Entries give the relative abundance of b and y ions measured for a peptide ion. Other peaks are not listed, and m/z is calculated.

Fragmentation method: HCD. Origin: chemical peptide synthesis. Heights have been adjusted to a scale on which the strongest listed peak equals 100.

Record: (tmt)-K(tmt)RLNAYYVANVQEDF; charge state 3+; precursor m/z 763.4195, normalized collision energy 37
1. 166.086 ... 24 y1
2. 281.113 ... 11 y2
3. 372.268 ... 1 b2^2
4. 485.832 ... 3 b4^2
5. 521.350 ... 4 b5^2
6. 602.882 ... 28 b6^2
7. 684.414 ... 67 b7^2
8. 733.948 ... 51 b8^2
9. 769.466 ... 50 b9^2
10. 826.488 ... 100 b10^2
11. 876.022 ... 8 b11^2
12. 940.051 ... 4 b12^2
13. 1204.757 ... 1 b6
14. 1367.820 ... 2 b7

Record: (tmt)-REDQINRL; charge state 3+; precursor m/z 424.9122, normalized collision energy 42
1. 132.102 ... 3 y1
2. 193.639 ... 10 b1^2
3. 258.161 ... 10 b2^2
4. 288.203 ... 3 y2
5. 315.674 ... 100 b3^2
6. 379.703 ... 27 b4^2
7. 386.271 ... 3 b1
8. 402.246 ... 42 y3
9. 436.245 ... 4 b5^2
10. 493.267 ... 12 b6^2
11. 515.330 ... 11 y4
12. 630.341 ... 12 b3
13. 643.389 ... 10 y5
14. 758.399 ... 5 b4
15. 887.458 ... 2 y7

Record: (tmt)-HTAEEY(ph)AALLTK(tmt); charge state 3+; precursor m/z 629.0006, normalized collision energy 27
1. 295.707 ... 1 y3^2
2. 376.276 ... 21 y1
3. 399.203 ... 4 b5^2
4. 477.323 ... 59 y2
5. 520.718 ... 34 b6^2
6. 539.314 ... 2 b3
7. 556.237 ... 86 b7^2
8. 590.407 ... 41 y3
9. 591.755 ... 100 b8^2
10. 648.297 ... 14 b9^2
11. 668.357 ... 2 b4
12. 703.492 ... 14 y4
13. 704.839 ... 1 b10^2
14. 755.363 ... 1 b11^2
15. 774.529 ... 5 y5
16. 797.399 ... 2 b5
17. 845.566 ... 2 y6
18. 1040.429 ... 1 b6
19. 1111.466 ... 2 b7
20. 1182.503 ... 6 b8
21. 1295.587 ... 2 b9

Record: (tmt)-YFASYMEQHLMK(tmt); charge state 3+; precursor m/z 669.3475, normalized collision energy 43
1. 376.276 ... 100 y1
2. 379.233 ... 7 y4^2
3. 393.234 ... 23 b1
4. 507.316 ... 58 y2
5. 540.302 ... 19 b2
6. 611.339 ... 25 b3
7. 620.400 ... 46 y3
8. 698.371 ... 50 b4
9. 757.459 ... 9 y4
10. 861.434 ... 35 b5
11. 992.475 ... 14 b6
12. 1121.517 ... 13 b7

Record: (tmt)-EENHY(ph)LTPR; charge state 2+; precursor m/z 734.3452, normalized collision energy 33
1. 175.119 ... 68 y1
2. 272.172 ... 100 y2
3. 359.213 ... 48 b1
4. 373.219 ... 15 y3
5. 488.255 ... 40 b2
6. 491.697 ... 22 b5^2
7. 548.239 ... 25 b6^2
8. 602.298 ... 31 b3
9. 729.333 ... 15 y5
10. 739.357 ... 26 b4
11. 866.392 ... 17 y6
12. 980.435 ... 20 y7
13. 982.387 ... 12 b5
14. 1109.478 ... 13 y8
15. 1196.519 ... 25 b7

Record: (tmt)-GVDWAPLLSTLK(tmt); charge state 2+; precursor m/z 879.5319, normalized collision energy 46
1. 287.192 ... 22 b1
2. 376.276 ... 17 y1
3. 386.260 ... 13 b2
4. 489.360 ... 7 y2
5. 501.287 ... 100 b3
6. 590.407 ... 4 y3
7. 677.440 ... 6 y4
8. 687.366 ... 17 b4
9. 758.403 ... 13 b5
10. 790.524 ... 2 y5
11. 855.456 ... 2 b6
12. 968.540 ... 2 b7
13. 1000.660 ... 3 y7

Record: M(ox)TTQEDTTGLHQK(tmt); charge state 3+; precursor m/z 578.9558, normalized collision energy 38
1. 249.090 ... 57 b2
2. 321.200 ... 81 y3^2
3. 376.276 ... 63 y1
4. 377.742 ... 13 y4^2
5. 406.253 ... 24 y5^2
6. 456.777 ... 48 y6^2
7. 504.334 ... 100 y2
8. 507.301 ... 51 y7^2
9. 564.814 ... 48 y8^2
10. 629.335 ... 90 y9^2
11. 641.393 ... 96 y3
12. 693.365 ... 19 y10^2
13. 743.889 ... 43 y11^2
14. 754.477 ... 10 y4
15. 794.412 ... 10 y12^2
16. 811.499 ... 32 y5
17. 912.546 ... 16 y6
18. 1013.594 ... 9 y7
19. 1128.621 ... 8 y8

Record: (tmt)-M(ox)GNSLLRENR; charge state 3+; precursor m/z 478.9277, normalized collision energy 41
1. 175.119 ... 100 y1
2. 287.656 ... 3 y4^2
3. 289.162 ... 13 y2
4. 344.198 ... 11 y5^2
5. 377.206 ... 4 b1
6. 400.741 ... 7 y6^2
7. 418.204 ... 11 y3
8. 444.257 ... 9 y7^2
9. 501.278 ... 7 y8^2
10. 529.789 ... 68 y9^2
11. 548.270 ... 11 b3
12. 574.306 ... 11 y4
13. 635.302 ... 14 b4
14. 687.390 ... 10 y5
15. 1058.570 ... 4 y9

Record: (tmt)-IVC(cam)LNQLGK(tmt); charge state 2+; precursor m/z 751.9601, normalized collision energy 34
1. 343.254 ... 100 b1
2. 376.276 ... 27 y1
3. 433.297 ... 72 y2
4. 442.323 ... 57 b2
5. 546.381 ... 35 y3
6. 602.353 ... 42 b3
7. 674.440 ... 22 y4
8. 715.437 ... 24 b4
9. 788.483 ... 41 y5
10. 829.480 ... 23 b5
11. 901.567 ... 17 y6
12. 957.539 ... 26 b6
13. 1061.598 ... 36 y7
14. 1070.623 ... 14 b7
15. 1127.644 ... 4 b8
16. 1160.666 ... 34 y8

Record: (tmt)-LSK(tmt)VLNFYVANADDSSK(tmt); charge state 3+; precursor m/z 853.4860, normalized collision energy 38
1. 343.254 ... 17 b1
2. 376.276 ... 29 y1
3. 394.276 ... 15 b3^2
4. 443.810 ... 26 b4^2
5. 463.308 ... 25 y2
6. 500.352 ... 32 b5^2
7. 550.340 ... 63 y3
8. 557.373 ... 100 b6^2
9. 630.908 ... 97 b7^2
10. 665.367 ... 35 y4
11. 712.439 ... 76 b8^2
12. 761.974 ... 32 b9^2
13. 780.394 ... 26 y5
14. 787.544 ... 7 b3
15. 797.492 ... 12 b10^2
16. 851.431 ... 22 y6
17. 854.514 ... 49 b11^2
18. 886.613 ... 7 b4
19. 890.032 ... 2 b12^2
20. 965.474 ... 17 y7
21. 999.697 ... 5 b5
22. 1036.511 ... 29 y8
23. 1113.740 ... 6 b6
24. 1135.579 ... 11 y9
25. 1260.808 ... 4 b7
26. 1298.643 ... 4 y10

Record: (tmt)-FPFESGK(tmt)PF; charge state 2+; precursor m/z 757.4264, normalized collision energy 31
1. 263.139 ... 5 y2
2. 377.239 ... 64 b1
3. 474.291 ... 2 b2
4. 569.311 ... 7 y8^2
5. 620.397 ... 3 y3
6. 621.360 ... 4 b3
7. 626.361 ... 49 b7^2
8. 674.887 ... 5 b8^2
9. 677.418 ... 6 y4
10. 750.402 ... 10 b4
11. 764.450 ... 18 y5
12. 837.434 ... 4 b5
13. 893.493 ... 10 y6
14. 1040.561 ... 6 y7
15. 1137.614 ... 100 y8
16. 1251.714 ... 4 b7